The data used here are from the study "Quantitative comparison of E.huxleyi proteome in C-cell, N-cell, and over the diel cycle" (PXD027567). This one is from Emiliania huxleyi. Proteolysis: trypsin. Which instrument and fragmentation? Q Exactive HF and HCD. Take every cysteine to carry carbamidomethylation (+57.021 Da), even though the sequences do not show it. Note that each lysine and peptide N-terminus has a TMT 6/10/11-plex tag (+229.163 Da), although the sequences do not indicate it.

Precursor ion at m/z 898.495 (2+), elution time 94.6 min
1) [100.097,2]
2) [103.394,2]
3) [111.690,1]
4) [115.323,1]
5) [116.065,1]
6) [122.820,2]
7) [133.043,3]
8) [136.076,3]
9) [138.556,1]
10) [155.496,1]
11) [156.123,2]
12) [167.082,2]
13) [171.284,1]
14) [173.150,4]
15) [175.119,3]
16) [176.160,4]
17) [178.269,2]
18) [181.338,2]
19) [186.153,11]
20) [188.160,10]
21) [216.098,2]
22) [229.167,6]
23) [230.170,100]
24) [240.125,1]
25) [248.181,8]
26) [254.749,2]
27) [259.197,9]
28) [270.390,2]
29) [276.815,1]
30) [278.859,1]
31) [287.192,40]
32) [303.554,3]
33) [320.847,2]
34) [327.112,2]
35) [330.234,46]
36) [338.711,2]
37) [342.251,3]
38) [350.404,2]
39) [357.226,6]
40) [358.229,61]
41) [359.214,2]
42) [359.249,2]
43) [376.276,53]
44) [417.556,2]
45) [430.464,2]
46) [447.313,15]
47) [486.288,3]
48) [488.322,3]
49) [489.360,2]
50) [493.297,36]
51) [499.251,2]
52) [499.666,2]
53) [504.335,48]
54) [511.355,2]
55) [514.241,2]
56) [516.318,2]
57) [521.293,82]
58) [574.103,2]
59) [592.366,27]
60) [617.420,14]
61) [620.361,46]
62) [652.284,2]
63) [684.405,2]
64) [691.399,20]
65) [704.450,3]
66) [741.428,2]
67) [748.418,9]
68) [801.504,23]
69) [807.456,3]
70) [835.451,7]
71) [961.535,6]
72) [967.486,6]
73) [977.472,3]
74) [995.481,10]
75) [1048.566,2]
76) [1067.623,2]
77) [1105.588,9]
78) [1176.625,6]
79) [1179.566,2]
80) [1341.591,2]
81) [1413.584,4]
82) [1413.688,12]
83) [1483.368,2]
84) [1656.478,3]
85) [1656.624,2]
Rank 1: GAYVAGSCPSIGAK (99%)
Chemical formula: C73[13C]8H132N18[15N]2O23S; Theoretical neutral mass: 1794.9704 Da; Bonds covered: 13 of 13; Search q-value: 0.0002; Protein: fructose-bisphosphate aldolase (EHUX00137_LOCUS43421, A0A6T0BKL7); Residues: 354-367; Measured neutral mass: 1794.975 Da
Peak labels:
376.276: y1
447.313: y2
504.335: y3
617.420: y4
704.450: y5
801.504: y6
961.535: y7
1048.566: y8
1105.588: y9
1176.625: y10
287.192: b1
358.229: b2
521.293: b3
620.361: b4
691.399: b5
748.418: b6
835.451: b7
995.481: b8
1179.566: b10
359.249: y1-NH3
977.472: b8-H2O
259.197: a1
330.234: a2
493.297: a3
592.366: a4
807.456: a7
967.486: a8
216.098: internal AGS
133.043: imm C(cam)
136.076: imm Y
230.170: tag ion